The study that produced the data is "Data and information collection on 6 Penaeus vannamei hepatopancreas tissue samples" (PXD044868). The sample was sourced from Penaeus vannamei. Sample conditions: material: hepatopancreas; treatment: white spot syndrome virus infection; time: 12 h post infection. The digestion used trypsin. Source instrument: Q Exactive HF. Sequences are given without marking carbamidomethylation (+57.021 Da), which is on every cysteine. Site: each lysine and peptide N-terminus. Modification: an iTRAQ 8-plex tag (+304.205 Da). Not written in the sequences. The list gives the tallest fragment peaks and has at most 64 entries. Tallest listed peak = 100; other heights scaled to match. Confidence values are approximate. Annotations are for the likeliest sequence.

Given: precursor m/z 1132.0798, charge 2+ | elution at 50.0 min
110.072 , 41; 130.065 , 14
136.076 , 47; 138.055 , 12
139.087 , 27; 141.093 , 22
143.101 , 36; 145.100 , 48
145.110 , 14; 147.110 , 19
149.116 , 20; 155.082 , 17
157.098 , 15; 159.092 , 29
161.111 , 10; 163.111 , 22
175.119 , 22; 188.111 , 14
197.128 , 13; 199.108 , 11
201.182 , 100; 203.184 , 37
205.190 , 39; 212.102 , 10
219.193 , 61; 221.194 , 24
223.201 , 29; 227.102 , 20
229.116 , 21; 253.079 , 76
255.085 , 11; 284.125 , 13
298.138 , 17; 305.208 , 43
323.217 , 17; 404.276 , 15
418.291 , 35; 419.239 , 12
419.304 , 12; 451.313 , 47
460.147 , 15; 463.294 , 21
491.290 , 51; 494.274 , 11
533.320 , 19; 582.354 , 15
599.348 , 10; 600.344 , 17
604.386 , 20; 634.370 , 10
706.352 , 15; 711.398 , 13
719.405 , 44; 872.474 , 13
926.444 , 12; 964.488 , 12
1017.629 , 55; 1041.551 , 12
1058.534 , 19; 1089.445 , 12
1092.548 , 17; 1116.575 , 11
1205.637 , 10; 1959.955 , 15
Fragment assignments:
872.474,y4
1058.534,y6 +GE
491.290,b1 +W
604.386,b2 +L
719.405,b3 +D
964.488,b5 +MN
1092.548,b6 +Q
1205.637,b7 +L
1041.551,b12²⁺
463.294,a1
136.076,Imm-Y
159.092,Imm-W
Candidate: WLDMNQLGEKEEY (confidence 0.99)
Molecular formula: C87[13C]14H155N23[15N]2O31S; Theoretical neutral mass: 2262.1452 Da; Precursor error: -0.1 ppm; Share of listed intensity explained: 19%; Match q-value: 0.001; Observed mass: 2262.145 Da; Specificity: one end was not made by the enzyme; Order not shown by the fragments: M4-N5, G8-E9, K10-E12